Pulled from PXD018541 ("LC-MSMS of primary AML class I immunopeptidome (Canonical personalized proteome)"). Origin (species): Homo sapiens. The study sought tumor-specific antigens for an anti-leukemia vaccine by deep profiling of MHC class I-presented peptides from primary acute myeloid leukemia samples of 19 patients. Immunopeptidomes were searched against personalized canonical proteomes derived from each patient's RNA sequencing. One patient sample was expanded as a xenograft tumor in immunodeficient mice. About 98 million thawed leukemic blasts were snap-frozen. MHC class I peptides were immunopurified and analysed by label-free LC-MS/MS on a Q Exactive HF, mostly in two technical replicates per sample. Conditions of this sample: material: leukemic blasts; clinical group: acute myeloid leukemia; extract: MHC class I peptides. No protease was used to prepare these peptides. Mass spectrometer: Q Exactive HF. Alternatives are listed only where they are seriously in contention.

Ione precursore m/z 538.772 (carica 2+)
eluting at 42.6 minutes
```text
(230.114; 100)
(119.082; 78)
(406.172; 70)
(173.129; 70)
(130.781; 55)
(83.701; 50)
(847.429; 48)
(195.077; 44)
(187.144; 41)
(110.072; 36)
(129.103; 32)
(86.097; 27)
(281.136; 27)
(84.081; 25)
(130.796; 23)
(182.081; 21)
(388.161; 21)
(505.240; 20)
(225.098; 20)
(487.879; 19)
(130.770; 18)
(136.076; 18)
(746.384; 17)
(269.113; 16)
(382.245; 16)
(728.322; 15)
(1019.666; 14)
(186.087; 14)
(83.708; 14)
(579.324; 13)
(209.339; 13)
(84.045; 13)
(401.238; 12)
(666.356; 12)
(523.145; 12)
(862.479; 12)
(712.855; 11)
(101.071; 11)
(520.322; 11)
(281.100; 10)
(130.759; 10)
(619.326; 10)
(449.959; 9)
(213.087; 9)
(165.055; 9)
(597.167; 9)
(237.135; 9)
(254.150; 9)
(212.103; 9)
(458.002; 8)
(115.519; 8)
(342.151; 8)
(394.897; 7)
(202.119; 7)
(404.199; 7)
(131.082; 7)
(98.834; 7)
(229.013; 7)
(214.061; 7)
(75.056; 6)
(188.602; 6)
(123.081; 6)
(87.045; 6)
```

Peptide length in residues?
Number of residues: 10.

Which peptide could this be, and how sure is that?
1. TQTGALVHSY	99%

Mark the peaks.
m/z 182.081: y1
m/z 269.113: y2
m/z 406.172: y3
m/z 505.240: y4
m/z 746.384: y7
m/z 847.429: y8
m/z 230.114: b2
m/z 388.161: y3-H2O
m/z 212.103: b2-H2O
m/z 213.087: b2-NH3
m/z 202.119: a2
m/z 84.045: Imm-Q-NH3
m/z 86.097: Imm-L/I
m/z 101.071: Imm-Q
m/z 110.072: Imm-H
m/z 136.076: Imm-Y

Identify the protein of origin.
F-box-like/WD repeat-containing protein TBL1XR1 (TBL1XR1, Q9BZK7), residues 471 to 480.